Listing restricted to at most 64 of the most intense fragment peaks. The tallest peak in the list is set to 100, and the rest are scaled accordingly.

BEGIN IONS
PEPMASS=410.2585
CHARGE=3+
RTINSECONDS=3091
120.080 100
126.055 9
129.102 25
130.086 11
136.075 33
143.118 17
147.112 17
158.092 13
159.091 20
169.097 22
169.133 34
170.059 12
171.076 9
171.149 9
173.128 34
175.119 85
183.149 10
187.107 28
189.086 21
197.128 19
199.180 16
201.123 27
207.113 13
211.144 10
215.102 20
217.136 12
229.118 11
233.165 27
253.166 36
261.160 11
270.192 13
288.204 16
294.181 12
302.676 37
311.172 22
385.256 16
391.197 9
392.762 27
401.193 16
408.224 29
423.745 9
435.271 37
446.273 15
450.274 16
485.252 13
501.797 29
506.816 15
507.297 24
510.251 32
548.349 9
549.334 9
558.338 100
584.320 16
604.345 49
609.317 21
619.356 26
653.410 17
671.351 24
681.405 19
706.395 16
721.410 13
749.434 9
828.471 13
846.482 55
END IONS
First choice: ILRPGGSLFLR (high)
Modified residues: none | Formula: C57H97N17O13 | Monoisotopic mass: 1227.7452 Da | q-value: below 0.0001 | Protein: Anamorsin (CIAPIN1, A0A6J2F5E9) | Location: 86-96 | Order not fixed by the main ion series: G5-S7
Marked peaks: imm. F 120.080 | y1-NH3 158.092 | y1 175.119 | a2 199.180 | y2-H2O 270.192 | y2 288.204 | y8++ 423.745 | y3 435.271 | y9++ 501.797 | y4 548.349 | y10-H2O++ 549.334 | y10++ 558.338 | a7 653.410 | b7 681.405 | y7 749.434 | y8-H2O 828.471 | y8 846.482

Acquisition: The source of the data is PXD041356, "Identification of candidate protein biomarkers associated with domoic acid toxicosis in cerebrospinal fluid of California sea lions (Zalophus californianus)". Material from Zalophus californianus was analysed. For digestion, trypsin was used. Tandem mass spectra were obtained on Orbitrap Fusion Lumos.